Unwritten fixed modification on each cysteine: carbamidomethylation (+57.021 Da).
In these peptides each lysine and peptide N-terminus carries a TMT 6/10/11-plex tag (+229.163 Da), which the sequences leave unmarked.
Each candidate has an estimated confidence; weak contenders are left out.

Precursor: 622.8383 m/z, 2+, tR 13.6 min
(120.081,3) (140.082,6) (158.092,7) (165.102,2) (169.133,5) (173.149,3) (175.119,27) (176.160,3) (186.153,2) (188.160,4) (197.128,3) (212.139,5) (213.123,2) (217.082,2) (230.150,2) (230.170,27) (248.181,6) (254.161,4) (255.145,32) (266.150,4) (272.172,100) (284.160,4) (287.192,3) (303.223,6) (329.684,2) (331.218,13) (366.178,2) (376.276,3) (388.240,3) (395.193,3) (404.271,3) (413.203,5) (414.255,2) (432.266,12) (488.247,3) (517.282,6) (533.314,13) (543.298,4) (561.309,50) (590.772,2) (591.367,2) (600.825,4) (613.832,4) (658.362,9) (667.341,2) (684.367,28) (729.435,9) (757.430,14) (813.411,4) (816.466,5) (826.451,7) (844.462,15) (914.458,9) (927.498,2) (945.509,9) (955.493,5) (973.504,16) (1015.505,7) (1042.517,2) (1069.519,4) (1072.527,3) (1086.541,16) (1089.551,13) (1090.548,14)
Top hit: TTEPVSEPR
P(correct): 99%
Modified residues: only the fixed ones
Molecular formula: C50[13C]4H90N13[15N]O19
Theoretical neutral mass: 1243.6611 Da
Precursor mass error: +0.7 ppm
Explained intensity: 78%
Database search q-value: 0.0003
Precursor neutral mass: 1243.662 Da
Peak labels: y1 175.119, y2 272.172, y4 488.247, y6 684.367, y7 813.411, y8 914.458, b1 331.218, b2 432.266, b3 561.309, b4 658.362, b5 757.430, b6 844.462, b7 973.504, y1-NH3 158.092, y2-H2O 254.161, y2-NH3 255.145, y6-NH3 667.341, b2-H2O 414.255, b3-H2O 543.298, b6-H2O 826.451, b7-H2O 955.493, a1 303.223, a2 404.271, a3 533.314, a5 729.435, a6 816.466, a7 945.509, precursor-H2O²⁺ 613.832, internal PV-CO 169.133, internal PV 197.128, internal SE 217.082, internal PVS-H2O 266.150, internal PVS 284.160, internal EPVS 413.203, whole tag 230.170

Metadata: Organism(s): Rattus norvegicus. Experimental condition: material: whole brain. Protease: trypsin. Mass spectrometer Orbitrap Fusion, fragmentation HCD.